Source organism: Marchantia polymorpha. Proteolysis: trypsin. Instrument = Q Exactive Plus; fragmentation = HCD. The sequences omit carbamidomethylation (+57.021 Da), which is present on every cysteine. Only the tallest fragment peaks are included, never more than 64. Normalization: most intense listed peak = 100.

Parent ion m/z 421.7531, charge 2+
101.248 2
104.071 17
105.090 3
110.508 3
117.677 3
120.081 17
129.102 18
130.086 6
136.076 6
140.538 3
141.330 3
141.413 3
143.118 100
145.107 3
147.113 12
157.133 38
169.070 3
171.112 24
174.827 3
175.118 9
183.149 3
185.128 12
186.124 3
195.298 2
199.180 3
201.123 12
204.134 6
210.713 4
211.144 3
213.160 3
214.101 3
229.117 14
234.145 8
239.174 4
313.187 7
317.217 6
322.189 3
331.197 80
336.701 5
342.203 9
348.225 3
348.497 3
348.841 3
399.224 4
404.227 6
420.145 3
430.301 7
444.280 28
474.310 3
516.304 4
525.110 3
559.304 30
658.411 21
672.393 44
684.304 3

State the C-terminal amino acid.
Lysine, written K.

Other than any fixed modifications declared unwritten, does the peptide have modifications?
No reportable modification.

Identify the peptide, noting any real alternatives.
  GLLDIPSK - confident

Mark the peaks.
129.102,y1-18
130.086,y1-17
143.118,a2
147.113,y1
171.112,b2
183.149,int IP-28
201.123,int LD-28
211.144,int IP
229.117,int LD
234.145,y2
313.187,y3-18
331.197,y3
336.701,y6^2+
342.203,int LLD
399.224,b4
444.280,y4
559.304,y5
672.393,y6

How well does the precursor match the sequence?
The m/z should be 421.7527 in theory, so the error is +0.9 ppm.